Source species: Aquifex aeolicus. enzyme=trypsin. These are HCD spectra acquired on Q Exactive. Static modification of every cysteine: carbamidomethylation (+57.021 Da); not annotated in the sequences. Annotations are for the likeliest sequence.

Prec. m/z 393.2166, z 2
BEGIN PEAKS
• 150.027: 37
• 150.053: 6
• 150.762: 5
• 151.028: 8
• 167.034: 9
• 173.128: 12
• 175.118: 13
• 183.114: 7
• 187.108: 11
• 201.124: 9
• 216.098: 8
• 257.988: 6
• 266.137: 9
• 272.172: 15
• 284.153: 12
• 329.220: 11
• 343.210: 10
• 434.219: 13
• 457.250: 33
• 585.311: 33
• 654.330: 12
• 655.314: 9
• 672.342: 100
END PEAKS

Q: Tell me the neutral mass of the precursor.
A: First m/z − 1.00728, then × 2: 784.419 Da.

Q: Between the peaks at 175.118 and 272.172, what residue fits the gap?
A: A gap of 97.054 fits proline (P), residue mass 97.053.

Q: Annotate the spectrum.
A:
| m/z | ion |
|---|---|
| 175.12 | y1 |
| 272.17 | y2 |
| 343.21 | y3 |
| 457.25 | y4 |
| 585.31 | y5 |
| 672.34 | y6 |
| 201.12 | b2 |
| 654.33 | y6-18 |
| 655.31 | y6-17 |
| 183.11 | b2-18 |
| 173.13 | a2 |
| 216.10 | internal-SQ |

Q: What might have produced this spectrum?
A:
1. ISQNAPR [very high, 99%]